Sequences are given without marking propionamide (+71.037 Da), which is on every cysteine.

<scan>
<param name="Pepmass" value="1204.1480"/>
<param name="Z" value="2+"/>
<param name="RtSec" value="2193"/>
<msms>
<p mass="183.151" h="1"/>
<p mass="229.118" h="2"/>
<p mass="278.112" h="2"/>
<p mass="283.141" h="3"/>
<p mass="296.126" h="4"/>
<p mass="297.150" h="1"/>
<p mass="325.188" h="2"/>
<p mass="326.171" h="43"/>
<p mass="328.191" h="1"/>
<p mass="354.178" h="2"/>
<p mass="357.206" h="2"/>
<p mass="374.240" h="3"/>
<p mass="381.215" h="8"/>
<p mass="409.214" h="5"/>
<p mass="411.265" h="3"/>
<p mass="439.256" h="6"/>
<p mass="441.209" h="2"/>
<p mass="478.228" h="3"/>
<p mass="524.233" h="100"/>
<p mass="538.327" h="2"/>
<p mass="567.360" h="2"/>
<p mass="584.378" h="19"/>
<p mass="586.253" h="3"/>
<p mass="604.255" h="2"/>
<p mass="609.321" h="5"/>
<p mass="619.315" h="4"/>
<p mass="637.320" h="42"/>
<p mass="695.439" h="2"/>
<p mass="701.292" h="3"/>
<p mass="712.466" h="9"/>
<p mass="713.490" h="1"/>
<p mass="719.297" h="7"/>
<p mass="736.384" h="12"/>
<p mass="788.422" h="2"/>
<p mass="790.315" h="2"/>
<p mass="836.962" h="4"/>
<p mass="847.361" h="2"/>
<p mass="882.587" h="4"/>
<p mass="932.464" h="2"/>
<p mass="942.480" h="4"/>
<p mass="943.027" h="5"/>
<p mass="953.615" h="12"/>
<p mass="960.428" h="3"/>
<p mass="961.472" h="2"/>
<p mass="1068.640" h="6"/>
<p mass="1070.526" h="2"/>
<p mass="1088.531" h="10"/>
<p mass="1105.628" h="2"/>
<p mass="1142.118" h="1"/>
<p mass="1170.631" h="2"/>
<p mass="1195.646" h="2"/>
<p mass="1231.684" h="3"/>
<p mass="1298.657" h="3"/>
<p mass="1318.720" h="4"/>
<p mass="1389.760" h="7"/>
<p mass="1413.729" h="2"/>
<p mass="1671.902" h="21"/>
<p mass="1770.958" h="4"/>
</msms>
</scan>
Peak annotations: y3 +NLK = 374.240, y5 +PL = 584.378, y6 +K = 712.466, y8 +GL = 882.587, y9 +A = 953.615, y10 +D = 1068.640, y11 +Y = 1231.684, y12 +S = 1318.720, y13 +A = 1389.760, y16 +PGQ = 1671.902, y17 +V = 1770.958, b3 +[Gln->pyro-Glu]-QSP = 296.126, b4 +I = 409.214, b5 +D = 524.233, b6 +I = 637.320, b7 +V = 736.384, y5-NH3 = 567.360, y6-NH3 = 695.439, b3-H2O = 278.112, b6-H2O = 619.315, a4 = 381.215, a6 = 609.321, prec-NH3++ = 1195.646, internal ID = 229.118, internal PGQ = 283.141, internal PLN = 325.188, internal PID = 326.171, internal PGQA = 354.178, internal PIDI = 439.256, internal PGQAS = 441.209, internal PIDIV = 538.327
Peptide call: [Gln->pyro-Glu]-QSPIDIVPGQASYDAGLKPLNLK, probability 99%
Modifications: cyclisation to pyroglutamate on the N-terminus
Elemental formula: C109H175N27O34
Calculated monoisotopic mass: 2406.2795 Da
Precursor mass error: +0.8 ppm
Bond coverage: 14 of 22

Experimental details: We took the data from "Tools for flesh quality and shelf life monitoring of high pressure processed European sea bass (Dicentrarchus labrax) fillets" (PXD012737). Material from Dicentrarchus labrax was analysed. The digest was prepared with trypsin. Measured on TripleTOF 5600.